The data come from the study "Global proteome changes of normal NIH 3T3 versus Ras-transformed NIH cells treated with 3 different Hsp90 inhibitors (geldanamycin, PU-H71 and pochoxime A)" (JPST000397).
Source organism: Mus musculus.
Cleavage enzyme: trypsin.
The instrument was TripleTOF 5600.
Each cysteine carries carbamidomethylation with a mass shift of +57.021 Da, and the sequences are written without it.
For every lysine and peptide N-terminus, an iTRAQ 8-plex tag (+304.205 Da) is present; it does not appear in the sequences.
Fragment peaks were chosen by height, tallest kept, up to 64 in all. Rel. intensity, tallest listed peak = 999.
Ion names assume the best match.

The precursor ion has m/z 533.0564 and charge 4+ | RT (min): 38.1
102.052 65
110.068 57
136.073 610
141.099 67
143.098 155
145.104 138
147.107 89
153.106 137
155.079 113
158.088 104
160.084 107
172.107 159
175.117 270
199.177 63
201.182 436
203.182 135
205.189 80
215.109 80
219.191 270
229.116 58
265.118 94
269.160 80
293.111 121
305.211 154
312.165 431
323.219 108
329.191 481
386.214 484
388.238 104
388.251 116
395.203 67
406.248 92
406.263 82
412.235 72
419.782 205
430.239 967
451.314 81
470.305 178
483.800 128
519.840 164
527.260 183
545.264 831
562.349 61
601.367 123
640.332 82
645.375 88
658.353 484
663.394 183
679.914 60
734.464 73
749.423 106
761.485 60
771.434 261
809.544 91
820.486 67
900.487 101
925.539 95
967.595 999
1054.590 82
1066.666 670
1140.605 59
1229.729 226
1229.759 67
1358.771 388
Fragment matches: y1 175.117 | y3 329.191 | y4 430.239 | y5 545.264 | y6 658.353 | y7 771.434 | y7 2+ 386.214 | b1 406.263 | b2 2+ 419.782 | b3 967.595 | b4 1066.666 | b5 1229.729 | b6 1358.771 | y2-NH3 215.109 | y3-NH3 312.165 | y5-H2O 527.260 | y6-H2O 640.332 | internal PG 155.079 | internal EV 229.116 | internal YE-CO 265.118 | internal YE 293.111 | internal KE 562.349 | imm(Y) 136.073 | tag ion 305.211
Matches: {"TKEVYELLDTPGR": 0.99}
Formula: C81[13C]14H157N23[15N]2O29
Mass error: -1.1 ppm
Matched intensity: 65%
Organism: Mus musculus